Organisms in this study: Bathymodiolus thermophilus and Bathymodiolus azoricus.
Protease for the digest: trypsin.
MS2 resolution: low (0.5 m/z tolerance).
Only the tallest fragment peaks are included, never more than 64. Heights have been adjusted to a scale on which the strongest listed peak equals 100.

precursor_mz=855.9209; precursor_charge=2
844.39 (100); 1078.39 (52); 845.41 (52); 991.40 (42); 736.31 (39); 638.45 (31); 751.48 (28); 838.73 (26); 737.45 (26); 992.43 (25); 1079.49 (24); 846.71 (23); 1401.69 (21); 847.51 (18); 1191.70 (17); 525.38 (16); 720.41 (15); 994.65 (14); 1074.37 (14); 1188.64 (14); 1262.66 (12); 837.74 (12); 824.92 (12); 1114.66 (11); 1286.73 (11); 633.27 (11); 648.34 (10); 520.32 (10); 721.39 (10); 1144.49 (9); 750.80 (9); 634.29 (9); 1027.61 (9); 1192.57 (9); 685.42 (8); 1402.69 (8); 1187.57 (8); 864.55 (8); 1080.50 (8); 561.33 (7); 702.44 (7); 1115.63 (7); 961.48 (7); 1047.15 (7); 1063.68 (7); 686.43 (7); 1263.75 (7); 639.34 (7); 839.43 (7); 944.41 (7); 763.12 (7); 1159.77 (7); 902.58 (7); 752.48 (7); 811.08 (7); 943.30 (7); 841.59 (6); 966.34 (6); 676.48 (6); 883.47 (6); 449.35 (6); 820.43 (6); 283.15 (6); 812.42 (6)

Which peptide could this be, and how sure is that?
ADYVALSFPVSGDDVR (prob. 99%)

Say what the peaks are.
m/z 561.33: y5
m/z 648.34: y6
m/z 844.39: y8
m/z 991.40: y9
m/z 1078.39: y10
m/z 1191.70: y11
m/z 1262.66: y12
m/z 763.12: y14(2+)
m/z 820.43: y15(2+)
m/z 449.35: b4
m/z 520.32: b5
m/z 633.27: b6
m/z 720.41: b7
m/z 1063.68: b10
m/z 702.44: b7-H2O
m/z 839.43: a8
m/z 846.71: p-H2O(2+)
m/z 845.41: y8 M+1
m/z 992.43: y9 M+1
m/z 1079.49: y10 M+1
m/z 1192.57: y11 M+1
m/z 1263.75: y12 M+1